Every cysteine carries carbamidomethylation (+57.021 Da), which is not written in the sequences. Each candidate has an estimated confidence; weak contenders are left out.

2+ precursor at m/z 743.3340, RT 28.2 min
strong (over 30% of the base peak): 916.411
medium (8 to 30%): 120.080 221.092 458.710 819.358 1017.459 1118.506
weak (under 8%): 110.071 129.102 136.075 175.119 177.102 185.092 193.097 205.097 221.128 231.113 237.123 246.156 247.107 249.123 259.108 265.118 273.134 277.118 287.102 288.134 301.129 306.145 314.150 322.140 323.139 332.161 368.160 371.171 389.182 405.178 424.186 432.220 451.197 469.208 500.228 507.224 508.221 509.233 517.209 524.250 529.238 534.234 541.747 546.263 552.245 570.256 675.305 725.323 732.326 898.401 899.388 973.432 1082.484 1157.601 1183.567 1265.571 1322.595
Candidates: {"YGFTTPSGENGEAR": "99%"}
Mods: none
Error: +0.2 ppm
Matched intensity: 82%
Backbone bonds with an ion: 12 of 13
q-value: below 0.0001
Source protein: Alanine--tRNA ligase (alaS, A0AAD1BIR5)
Observed mass: 1484.653 Da
Order not shown by the fragments: G11-E12
Explained peaks: 120.080 -> immonium F | 136.075 -> immonium Y | 175.119 -> y1 | 177.102 -> int GF-CO | 185.092 -> int PS | 193.097 -> a2 | 205.097 -> int GF | 221.092 -> b2 | 221.128 -> int FT-CO | 231.113 -> int FT-H2O | 246.156 -> y2 | 249.123 -> int FT | 288.134 -> int GFT-H2O | 306.145 -> int GFT | 368.160 -> b3 | 432.220 -> y4 | 451.197 -> b4-H2O | 458.710 -> y9^2 | 469.208 -> b4 | 500.228 -> y10-H2O^2 | 509.233 -> y10^2 | 529.238 -> y5-NH3 | 546.263 -> y5 | 552.245 -> b5-H2O | 570.256 -> b5 | 675.305 -> y6 | 732.326 -> y7 | 819.358 -> y8 | 898.401 -> y9-H2O | 899.388 -> y9-NH3 | 916.411 -> y9 | 1017.459 -> y10 | 1118.506 -> y11 | 1265.571 -> y12 | 1322.595 -> y13

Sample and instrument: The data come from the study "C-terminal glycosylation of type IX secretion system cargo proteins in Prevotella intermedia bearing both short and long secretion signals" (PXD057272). Sample organism: Prevotella intermedia ATCC 25611 = DSM 20706. Conditions of this sample: strain: ATCC 25611; medium: brain-heart infusion and tryptic soy broth with hemin, vitamin K and cysteine; time: 24 h growth. Protein cleavage by trypsin. What were the spectra measured on? Orbitrap Fusion Lumos.